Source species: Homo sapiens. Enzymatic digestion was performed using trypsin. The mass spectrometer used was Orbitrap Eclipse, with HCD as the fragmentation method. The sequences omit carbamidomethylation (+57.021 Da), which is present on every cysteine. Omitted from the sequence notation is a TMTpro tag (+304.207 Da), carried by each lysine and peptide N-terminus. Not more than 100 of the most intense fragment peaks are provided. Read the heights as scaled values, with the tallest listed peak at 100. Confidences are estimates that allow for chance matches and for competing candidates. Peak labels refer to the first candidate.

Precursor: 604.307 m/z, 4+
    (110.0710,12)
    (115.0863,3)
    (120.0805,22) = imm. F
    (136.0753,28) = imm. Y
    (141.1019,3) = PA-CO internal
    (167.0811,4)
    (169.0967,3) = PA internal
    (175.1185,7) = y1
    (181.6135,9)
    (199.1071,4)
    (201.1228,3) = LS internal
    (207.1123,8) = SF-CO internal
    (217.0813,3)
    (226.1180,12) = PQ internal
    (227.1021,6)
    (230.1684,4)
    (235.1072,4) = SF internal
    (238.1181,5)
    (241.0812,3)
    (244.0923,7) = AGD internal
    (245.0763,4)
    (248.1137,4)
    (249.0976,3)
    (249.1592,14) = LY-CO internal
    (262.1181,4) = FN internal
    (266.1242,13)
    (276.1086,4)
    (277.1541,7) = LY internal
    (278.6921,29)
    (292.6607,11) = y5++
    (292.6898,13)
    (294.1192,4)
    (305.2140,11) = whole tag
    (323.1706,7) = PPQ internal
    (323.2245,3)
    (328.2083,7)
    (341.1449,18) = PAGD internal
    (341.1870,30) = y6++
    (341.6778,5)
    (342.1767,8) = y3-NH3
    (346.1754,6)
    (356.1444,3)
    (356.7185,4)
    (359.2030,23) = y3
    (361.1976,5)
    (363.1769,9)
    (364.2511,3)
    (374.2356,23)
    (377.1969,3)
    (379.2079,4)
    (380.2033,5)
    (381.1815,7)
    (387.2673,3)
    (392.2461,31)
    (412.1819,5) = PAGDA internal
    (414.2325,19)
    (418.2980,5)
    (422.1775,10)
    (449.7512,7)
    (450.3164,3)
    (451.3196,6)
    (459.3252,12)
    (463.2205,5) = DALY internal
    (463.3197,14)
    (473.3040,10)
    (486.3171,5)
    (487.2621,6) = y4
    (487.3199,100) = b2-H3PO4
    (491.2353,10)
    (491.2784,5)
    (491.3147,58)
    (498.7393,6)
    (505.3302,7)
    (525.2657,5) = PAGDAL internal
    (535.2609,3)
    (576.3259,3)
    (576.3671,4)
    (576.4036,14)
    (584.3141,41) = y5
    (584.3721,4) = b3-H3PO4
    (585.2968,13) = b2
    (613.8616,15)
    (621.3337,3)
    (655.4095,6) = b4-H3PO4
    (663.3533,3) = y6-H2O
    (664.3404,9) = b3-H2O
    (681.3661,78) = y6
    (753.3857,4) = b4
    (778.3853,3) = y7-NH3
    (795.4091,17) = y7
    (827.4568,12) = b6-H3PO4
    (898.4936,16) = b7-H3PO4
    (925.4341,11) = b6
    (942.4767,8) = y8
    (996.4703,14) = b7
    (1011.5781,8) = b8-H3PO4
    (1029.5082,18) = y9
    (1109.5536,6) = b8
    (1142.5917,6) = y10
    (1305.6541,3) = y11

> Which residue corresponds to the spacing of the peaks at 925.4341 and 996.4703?
The gap equals 71.0362 and corresponds to alanine (A), which has a residue mass of 71.0371.

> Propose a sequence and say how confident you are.
S[+79.9663]LPAGDALYLSFNPPQPSR
Estimated confidence: very strong, 99%
Competing matches: nothing close

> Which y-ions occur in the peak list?
y1, y3, y4, y5, y6, y7, y8, y9, y10 and y11.

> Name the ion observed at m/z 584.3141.
The signal at m/z 584.3141 is annotated y5: the last 5 residues (PQPSR), charge 1+.

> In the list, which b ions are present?
b2, b4, b6, b7 and b8.